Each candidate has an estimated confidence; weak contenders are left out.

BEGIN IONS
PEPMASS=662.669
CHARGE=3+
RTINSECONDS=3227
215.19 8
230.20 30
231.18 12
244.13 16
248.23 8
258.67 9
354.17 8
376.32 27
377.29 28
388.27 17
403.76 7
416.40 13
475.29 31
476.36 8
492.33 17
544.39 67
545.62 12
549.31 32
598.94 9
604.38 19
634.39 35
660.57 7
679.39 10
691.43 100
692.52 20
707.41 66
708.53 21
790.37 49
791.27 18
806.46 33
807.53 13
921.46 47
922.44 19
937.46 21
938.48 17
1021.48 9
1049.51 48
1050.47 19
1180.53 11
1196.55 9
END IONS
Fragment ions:
m/z 388.27: y4
m/z 475.29: y5
m/z 604.38: y6
m/z 691.43: y7
m/z 790.37: y8
m/z 937.46: y9
m/z 1180.53: y11
m/z 416.40: b1
m/z 544.39: b2
m/z 707.41: b3
m/z 354.17: b3++
m/z 806.46: b4
m/z 403.76: b4++
m/z 921.46: b5
m/z 1049.51: b6
m/z 1196.55: b7
m/z 598.94: b7++
m/z 679.39: a3
m/z 476.36: y5 isotope
m/z 692.52: y7 isotope
m/z 708.53: b3 isotope
m/z 791.27: y8 isotope
m/z 807.53: b4 isotope
m/z 922.44: b5 isotope
m/z 1050.47: b6 isotope
Putative peptide: (tmt)-WQYVDQFVSESGGVR [99%]
Mods: a TMT 6/10/11-plex tag on the N-terminus; Share of listed intensity explained: 72%; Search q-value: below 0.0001; Protein: Harmonin (Ush1c, Q9ES64); Location: 182-196; Order not shown by the fragments: G12-R15

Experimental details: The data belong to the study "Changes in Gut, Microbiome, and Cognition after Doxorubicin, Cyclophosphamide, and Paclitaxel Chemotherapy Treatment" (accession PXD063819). organism=Mus musculus. The sample was digested using trypsin. Instrument: Orbitrap Eclipse. Low-resolution MS/MS; allow 0.5 m/z on fragment masses.